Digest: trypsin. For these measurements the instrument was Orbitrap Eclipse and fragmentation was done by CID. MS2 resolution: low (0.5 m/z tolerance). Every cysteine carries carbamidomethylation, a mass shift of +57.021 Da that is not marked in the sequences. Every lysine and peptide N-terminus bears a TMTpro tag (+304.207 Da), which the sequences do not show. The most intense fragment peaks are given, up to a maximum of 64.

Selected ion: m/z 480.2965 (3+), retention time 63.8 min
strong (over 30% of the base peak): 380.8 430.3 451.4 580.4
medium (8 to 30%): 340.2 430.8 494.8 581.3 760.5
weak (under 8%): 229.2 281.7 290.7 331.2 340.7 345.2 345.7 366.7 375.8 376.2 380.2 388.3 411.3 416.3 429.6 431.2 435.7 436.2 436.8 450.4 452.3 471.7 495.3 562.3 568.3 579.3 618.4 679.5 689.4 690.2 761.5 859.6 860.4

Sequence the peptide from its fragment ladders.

Taking the precursor at m/z 480.2965 with its charge of 3+, we get a neutral mass of 1437.868 Da.

Starting from water plus a proton (19.018), the y series reads from the C-terminus:
y1 451.4: +432.4 = K(+304.21)
y2 580.4: +129.0 = E
y3 679.5: +99.1 = V
What remains between the final y ion and the whole peptide (MH+)? 759.4 = a gap, left open

b ions in order from the N-terminus, measured from a proton (1.007):
b 618.4: +617.4 = a gap, left open
b 689.4: +71.0 = A
b 760.5: +71.1 = A
b 859.6: +99.1 = V
Last b -> MH+ - H2O (whole peptide): 561.3 = a gap consistent with E + K(+304.21)

Result: {617.4}AAVEK, incomplete where a mass is shown.

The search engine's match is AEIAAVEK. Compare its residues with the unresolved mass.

Gap 617.4 -> (tmtpro)-AEI (617.371)
The whole peptide comes to 1437.869 Da, against 1437.868 measured.

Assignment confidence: fairly high
Close rivals: DVVAAVEK, very low
Fragment matches, taking the likeliest candidate: y(2)++ 290.7, y(3)++ 340.2, b(4)++ 345.2, y(4)++ 375.8, b(5)++ 380.8, y(5)++ 411.3, b(6)++ 430.3, y(1) 451.4, y(1) 13C 452.3, b(7)++ 494.8, y(2) 580.4, y(2) 13C 581.3, b(3) 618.4, y(3) 679.5, b(4) 689.4, b(5) 760.5, b(5) 13C 761.5, b(6) 859.6, b(6) 13C 860.4